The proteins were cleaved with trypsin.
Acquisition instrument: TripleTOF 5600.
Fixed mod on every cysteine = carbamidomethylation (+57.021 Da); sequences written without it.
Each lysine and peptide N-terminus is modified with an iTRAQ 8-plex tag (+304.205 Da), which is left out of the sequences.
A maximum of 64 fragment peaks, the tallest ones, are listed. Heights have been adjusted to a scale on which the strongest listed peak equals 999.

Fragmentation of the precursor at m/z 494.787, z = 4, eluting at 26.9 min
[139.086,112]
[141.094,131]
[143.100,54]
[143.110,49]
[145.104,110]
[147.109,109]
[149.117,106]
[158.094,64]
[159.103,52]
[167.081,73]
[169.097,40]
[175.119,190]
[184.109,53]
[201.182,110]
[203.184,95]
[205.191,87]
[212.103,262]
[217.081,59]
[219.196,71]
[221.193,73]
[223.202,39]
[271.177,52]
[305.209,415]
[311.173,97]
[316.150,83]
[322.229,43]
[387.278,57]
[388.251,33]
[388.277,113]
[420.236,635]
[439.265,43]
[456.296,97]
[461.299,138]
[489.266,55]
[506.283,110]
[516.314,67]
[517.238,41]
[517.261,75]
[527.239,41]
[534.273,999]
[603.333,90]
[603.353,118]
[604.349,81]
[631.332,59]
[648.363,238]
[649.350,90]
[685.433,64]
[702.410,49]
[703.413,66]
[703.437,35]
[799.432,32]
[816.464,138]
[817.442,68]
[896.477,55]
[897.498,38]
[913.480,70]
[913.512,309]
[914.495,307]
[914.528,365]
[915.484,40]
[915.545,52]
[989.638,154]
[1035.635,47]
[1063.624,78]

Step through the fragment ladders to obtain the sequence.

The uncharged mass of the precursor at m/z 494.787 (4+) is 1975.119 Da.

y fragments, read from the C-terminus, starting with one water and one proton (19.018):
y1 175.119: +156.101 = R
y3 387.278: +212.159 = a gap consistent with L/I + V
y4 516.314: +129.036 = E
y5 603.353: +87.039 = S
y6 702.410: +99.057 = V
y7 816.464: +114.054 = N
y8 913.512: +97.048 = P
Remaining mass between the last y ion and MH+: 1062.61 = residues left unassigned

The b ions, taken from the N-terminus, build up from a proton (1.007):
b1 420.236: +419.229 = D with the terminal +304.21
b2 534.273: +114.037 = N
b3 631.332: +97.059 = P
b4 1063.624: +432.292 = K(+304.21)

Putting the steps together: DNPKPNVSE[gap 212.159]R. This is not a full sequence.

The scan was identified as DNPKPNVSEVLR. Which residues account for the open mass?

Gap 212.159 -> VL (212.152)
Total: 1975.131 Da calculated, 1975.119 Da from the precursor.

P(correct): 0.99
Matched peaks:
* 175.119 = y1
* 387.278 = y3
* 516.314 = y4
* 603.353 = y5
* 702.410 = y6
* 816.464 = y7
* 913.512 = y8
* 420.236 = b1
* 534.273 = b2
* 631.332 = b3
* 1063.624 = b4
* 158.094 = y1-NH3
* 271.177 = y2-NH3
* 799.432 = y7-NH3
* 896.477 = y8-NH3
* 517.261 = b2-NH3
* 506.283 = a2
* 603.333 = a3
* 1035.635 = a4
* 184.109 = NP-CO internal
* 212.103 = NP internal
* 217.081 = SE internal
* 311.173 = PNV internal
* 316.150 = VSE internal